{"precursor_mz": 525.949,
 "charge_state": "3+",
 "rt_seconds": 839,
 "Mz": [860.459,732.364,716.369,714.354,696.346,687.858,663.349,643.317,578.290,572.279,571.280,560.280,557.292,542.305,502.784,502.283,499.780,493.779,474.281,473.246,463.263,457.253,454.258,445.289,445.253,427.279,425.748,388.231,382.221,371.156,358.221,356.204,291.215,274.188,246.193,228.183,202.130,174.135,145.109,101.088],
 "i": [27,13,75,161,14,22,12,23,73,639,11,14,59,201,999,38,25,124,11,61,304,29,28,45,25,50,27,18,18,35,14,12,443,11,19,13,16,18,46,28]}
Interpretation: [iTRAQ4plex]-GPTGDPGK[iTRAQ4plex]N[Deamidated]GDK[iTRAQ4plex]
Confidence in the match: high
Bond coverage: 8 of 11
From protein: Collagen alpha-2(I) chain (COL1A2, P08123)
Position in protein: 499-510
Species: Homo sapiens
Precursor neutral mass: 1574.825 Da
Residues whose order the peaks leave open: P2-G4, G10-D11
Fragment annotation: 145.11 = whole tag, 174.14 = a1, 202.13 = b1, 274.19 = y1-NH3, 291.22 = y1, 371.16 = internal PTGD, 382.22 = b3-H2O, 388.23 = y2-H2O, 425.75 = y5²⁺, 427.28 = internal PGK[iTRAQ4plex], 445.25 = y3-H2O, 454.26 = y6²⁺, 457.25 = b4, 463.26 = y3, 493.78 = y7-H2O²⁺, 499.78 = b8²⁺, 502.78 = y7²⁺, 542.31 = internal DPGK[iTRAQ4plex], 557.29 = b9²⁺, 560.28 = y4-H2O, 572.28 = b5, 578.29 = y4, 643.32 = b11²⁺, 687.86 = y11²⁺, 714.35 = internal PGK[iTRAQ4plex]N[Deamidated]GD

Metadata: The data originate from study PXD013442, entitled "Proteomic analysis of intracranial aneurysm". Derived from Homo sapiens. Recorded for this sample: material: brain vessel tissue; groups in itraq mix: control and three intracranial aneurysm subgroups (pooled). Proteins were digested with trypsin. The peptide ions were fragmented by HCD; the mass spectrometer was LTQ Orbitrap.